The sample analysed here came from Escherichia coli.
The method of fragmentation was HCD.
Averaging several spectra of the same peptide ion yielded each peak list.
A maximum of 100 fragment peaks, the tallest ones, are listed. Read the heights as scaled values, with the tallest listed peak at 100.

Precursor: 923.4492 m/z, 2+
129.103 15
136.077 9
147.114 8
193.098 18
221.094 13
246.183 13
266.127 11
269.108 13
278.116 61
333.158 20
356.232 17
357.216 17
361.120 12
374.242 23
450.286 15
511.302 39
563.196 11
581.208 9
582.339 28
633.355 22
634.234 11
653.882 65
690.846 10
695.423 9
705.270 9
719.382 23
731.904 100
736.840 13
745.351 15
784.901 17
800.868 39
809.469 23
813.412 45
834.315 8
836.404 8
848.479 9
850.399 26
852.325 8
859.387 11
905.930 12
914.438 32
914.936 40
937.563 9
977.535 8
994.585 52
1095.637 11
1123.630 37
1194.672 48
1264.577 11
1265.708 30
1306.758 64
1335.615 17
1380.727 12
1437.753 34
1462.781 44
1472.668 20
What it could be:
#1 GYGMGDAAEGKNIAHQVK - confident
Formula: C78H124N24O26S
Cleavages seen: 16 of 17
Protein: Pyruvate dehydrogenase E1 component (aceE, P0AFG8)
Position in protein: 394-411
Order not shown by the fragments: G1-Y2
Fragment matches:
mz,ion
278.116,b3
994.585,y9
1194.672,y11
813.412,y16^2
914.936,parent-NH3^2
511.302,y4
800.868,b16^2
1123.630,y10
1437.753,y14
1265.708,y12
582.339,y5
850.399,b17^2
719.382,y14^2
374.242,y3
809.469,y7
633.355,y12^2
1472.668,b15
193.098,a2
1335.615,b14
784.901,y15^2
357.216,y3-NH3
356.232,y3-H2O
129.103,y1-H2O
736.840,b15^2
246.183,y2
221.094,b2
1380.727,y13
361.120,int(GMGD)
266.127,int(HQ)
634.234,b7-H2O
1264.577,b13
563.196,b6-H2O
695.423,y6
705.270,b8-H2O
937.563,y8
136.077,imm(Y)
581.208,b6
147.114,y1
852.325,b9
834.315,b9-H2O